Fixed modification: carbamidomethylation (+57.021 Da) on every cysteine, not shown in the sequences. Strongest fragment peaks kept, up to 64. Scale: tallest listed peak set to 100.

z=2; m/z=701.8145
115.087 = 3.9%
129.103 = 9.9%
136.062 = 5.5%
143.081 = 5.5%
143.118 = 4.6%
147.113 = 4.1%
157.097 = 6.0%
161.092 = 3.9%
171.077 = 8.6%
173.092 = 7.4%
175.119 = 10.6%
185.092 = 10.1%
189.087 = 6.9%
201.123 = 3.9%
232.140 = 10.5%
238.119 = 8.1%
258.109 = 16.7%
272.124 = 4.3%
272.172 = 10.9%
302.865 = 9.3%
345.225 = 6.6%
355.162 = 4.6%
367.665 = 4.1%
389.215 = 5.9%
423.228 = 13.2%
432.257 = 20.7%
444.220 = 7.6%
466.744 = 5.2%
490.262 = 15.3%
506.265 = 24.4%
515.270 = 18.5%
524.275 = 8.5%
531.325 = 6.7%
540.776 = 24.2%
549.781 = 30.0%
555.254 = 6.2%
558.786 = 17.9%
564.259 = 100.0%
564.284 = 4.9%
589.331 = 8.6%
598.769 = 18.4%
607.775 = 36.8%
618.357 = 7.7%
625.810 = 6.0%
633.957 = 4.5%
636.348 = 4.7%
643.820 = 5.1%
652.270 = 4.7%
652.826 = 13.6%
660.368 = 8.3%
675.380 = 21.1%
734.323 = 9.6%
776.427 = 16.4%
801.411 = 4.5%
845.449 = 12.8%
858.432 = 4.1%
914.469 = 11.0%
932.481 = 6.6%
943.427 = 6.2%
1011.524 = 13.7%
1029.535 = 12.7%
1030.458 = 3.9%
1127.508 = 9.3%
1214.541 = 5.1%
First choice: TSSPSS[+79.9663]TGSVSLGR, 0.98
Modified residues: phosphorylation on S6 | Chemical formula: C52H92N17O26P | Calculated mass: 1401.6137 Da | Explained intensity: 62% | Bond coverage: 12 of 13 | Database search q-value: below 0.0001 | Source protein: Actin-binding LIM protein 2 (ABLIM2, Q6H8Q1) | Location: 362-375 | Observed mass: 1401.614 Da
Fragment matches:
115.087 = 3.9% = ?
129.103 = 9.9% = ?
136.062 = 5.5% = ?
143.081 = 5.5% = ?
143.118 = 4.6% = ?
147.113 = 4.1% = ?
157.097 = 6.0% = int. SP-CO
161.092 = 3.9% = a2
171.077 = 8.6% = b2-H2O
173.092 = 7.4% = ?
175.119 = 10.6% = y1
185.092 = 10.1% = int. SP
189.087 = 6.9% = b2
201.123 = 3.9% = int. SL
232.140 = 10.5% = y2
238.119 = 8.1% = ?
258.109 = 16.7% = b3-H2O
272.124 = 4.3% = int. SSP
272.172 = 10.9% = ?
302.865 = 9.3% = ?
345.225 = 6.6% = y3
355.162 = 4.6% = b4-H2O
367.665 = 4.1% = ?
389.215 = 5.9% = ?
423.228 = 13.2% = y9-H3PO4++
432.257 = 20.7% = y4
444.220 = 7.6% = ?
466.744 = 5.2% = y10-H3PO4++
490.262 = 15.3% = ?
506.265 = 24.4% = ?
515.270 = 18.5% = y11-H3PO4++
524.275 = 8.5% = ?
531.325 = 6.7% = y5
540.776 = 24.2% = ?
549.781 = 30.0% = ?
555.254 = 6.2% = y11-H2O++
558.786 = 17.9% = y12-H3PO4++
564.259 = 100.0% = y11++
564.284 = 4.9% = ?
589.331 = 8.6% = ?
598.769 = 18.4% = y12-H2O++
607.775 = 36.8% = y12++
618.357 = 7.7% = y6
625.810 = 6.0% = ?
633.957 = 4.5% = ?
636.348 = 4.7% = ?
643.820 = 5.1% = ?
652.270 = 4.7% = ?
652.826 = 13.6% = parent-H3PO4++
660.368 = 8.3% = ?
675.380 = 21.1% = y7
734.323 = 9.6% = ?
776.427 = 16.4% = y8
801.411 = 4.5% = ?
845.449 = 12.8% = y9-H3PO4
858.432 = 4.1% = ?
914.469 = 11.0% = ?
932.481 = 6.6% = y10-H3PO4
943.427 = 6.2% = y9
1011.524 = 13.7% = ?
1029.535 = 12.7% = y11-H3PO4
1030.458 = 3.9% = y10
1127.508 = 9.3% = y11
1214.541 = 5.1% = y12

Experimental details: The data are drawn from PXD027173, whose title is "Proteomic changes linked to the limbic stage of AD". Species of origin: Homo sapiens. Experimental condition: material: brain tissue, entorhinal cortex; clinical group: Alzheimer's disease (Braak stage III-IV); extract: Fe(III)-IMAC phosphopeptide enrichment. The sample was digested using trypsin. These are HCD spectra acquired on Q Exactive HF.